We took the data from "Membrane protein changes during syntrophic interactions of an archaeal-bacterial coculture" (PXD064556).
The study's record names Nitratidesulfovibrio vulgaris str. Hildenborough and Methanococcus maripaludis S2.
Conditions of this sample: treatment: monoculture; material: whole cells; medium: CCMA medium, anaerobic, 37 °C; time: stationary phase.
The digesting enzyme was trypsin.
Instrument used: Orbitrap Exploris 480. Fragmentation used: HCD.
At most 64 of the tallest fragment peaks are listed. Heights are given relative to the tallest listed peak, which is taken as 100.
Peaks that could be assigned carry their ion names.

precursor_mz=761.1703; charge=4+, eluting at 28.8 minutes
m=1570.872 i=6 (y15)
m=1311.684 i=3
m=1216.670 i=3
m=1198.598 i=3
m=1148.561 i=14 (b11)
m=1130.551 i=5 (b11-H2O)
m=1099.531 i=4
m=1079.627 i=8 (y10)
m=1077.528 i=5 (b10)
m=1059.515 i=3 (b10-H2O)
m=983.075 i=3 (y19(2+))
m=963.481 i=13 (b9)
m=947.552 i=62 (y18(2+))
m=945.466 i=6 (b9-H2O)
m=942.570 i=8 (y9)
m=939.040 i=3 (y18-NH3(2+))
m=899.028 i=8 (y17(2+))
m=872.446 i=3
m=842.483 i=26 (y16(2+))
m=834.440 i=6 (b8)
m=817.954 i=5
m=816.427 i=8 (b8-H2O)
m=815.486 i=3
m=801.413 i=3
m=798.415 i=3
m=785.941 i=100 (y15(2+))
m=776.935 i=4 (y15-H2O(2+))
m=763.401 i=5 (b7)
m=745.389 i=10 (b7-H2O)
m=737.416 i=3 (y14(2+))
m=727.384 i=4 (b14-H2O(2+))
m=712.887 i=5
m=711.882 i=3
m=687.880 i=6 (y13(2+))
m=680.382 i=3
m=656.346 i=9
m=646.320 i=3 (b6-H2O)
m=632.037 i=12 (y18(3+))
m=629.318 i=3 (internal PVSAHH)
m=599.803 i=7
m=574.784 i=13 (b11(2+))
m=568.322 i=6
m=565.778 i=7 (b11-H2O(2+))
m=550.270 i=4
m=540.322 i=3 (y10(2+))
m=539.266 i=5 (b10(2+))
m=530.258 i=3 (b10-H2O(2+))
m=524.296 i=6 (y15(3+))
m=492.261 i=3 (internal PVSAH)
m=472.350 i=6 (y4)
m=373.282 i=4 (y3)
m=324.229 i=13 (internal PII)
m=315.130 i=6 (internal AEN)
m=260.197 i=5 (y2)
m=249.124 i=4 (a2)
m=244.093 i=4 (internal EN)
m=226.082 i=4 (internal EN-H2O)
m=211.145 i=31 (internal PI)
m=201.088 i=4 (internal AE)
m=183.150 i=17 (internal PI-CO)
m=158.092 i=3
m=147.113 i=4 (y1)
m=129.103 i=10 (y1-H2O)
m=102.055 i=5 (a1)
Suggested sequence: EFTKGTVAENAPIIPVSAHHGANLDVLLK
Confidence in the match: 99%
Competing matches: none
Monoisotopic mass: 3040.6346 Da; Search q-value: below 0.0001; Protein's organism: Methanococcus maripaludis